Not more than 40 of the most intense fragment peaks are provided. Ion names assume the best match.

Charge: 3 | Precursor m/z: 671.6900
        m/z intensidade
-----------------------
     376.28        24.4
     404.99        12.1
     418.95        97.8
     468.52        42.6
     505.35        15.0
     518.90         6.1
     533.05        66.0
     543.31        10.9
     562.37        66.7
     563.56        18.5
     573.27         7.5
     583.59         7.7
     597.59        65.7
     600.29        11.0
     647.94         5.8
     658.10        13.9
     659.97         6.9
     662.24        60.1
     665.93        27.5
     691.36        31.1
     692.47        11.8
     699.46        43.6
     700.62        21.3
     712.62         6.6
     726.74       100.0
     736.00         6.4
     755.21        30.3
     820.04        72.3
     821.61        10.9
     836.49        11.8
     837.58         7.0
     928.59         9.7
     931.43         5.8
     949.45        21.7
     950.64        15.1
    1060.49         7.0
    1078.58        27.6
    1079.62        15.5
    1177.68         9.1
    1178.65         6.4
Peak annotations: [(376.28, "y1 +K(tmt)"), (505.35, "y2 +E"), (562.37, "y3 +G"), (691.36, "y4 +E"), (949.45, "y6 +EE"), (1078.58, "y7 +E"), (1177.68, "y8 +V"), (658.10, "y9^2+ +H"), (736.00, "y11^2+ +GV"), (543.31, "b3 +(tmt)-ALE"), (600.29, "b4 +G"), (699.46, "b5 +V"), (836.49, "b6 +H"), (418.95, "b6^2+"), (468.52, "b7^2+ +V"), (533.05, "b8^2+ +E"), (597.59, "b9^2+ +E"), (662.24, "b10^2+ +E"), (726.74, "b11^2+ +E"), (755.21, "b12^2+ +G"), (931.43, "y6-H2O"), (1060.49, "y7-H2O"), (665.93, "p-H2O^3+"), (563.56, "y3 iso1"), (692.47, "y4 iso1"), (700.62, "b5 iso1"), (837.58, "b6 iso1"), (950.64, "y6 iso1"), (1079.62, "y7 iso1"), (1178.65, "y8 iso1")]
Possible peptides: {"(tmt)-ALEGVHVEEEEGEK(tmt)": "99%"}
Modified residues: a TMT 6/10/11-plex tag on the N-terminus and a TMT 6/10/11-plex tag on K14
Molecular formula: C81[13C]8H143N19[15N]2O31
Calculated mass: 2012.0468 Da
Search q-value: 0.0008
Species: Homo sapiens

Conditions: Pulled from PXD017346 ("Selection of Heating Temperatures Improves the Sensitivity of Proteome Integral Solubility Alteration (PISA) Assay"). The sample derives from Homo sapiens. The sample: material: cell line lysate. The proteins were cleaved with trypsin. The instrument was Orbitrap Fusion, and the fragmentation method was CID. Fragment masses are of low resolution, good to about 0.5 m/z.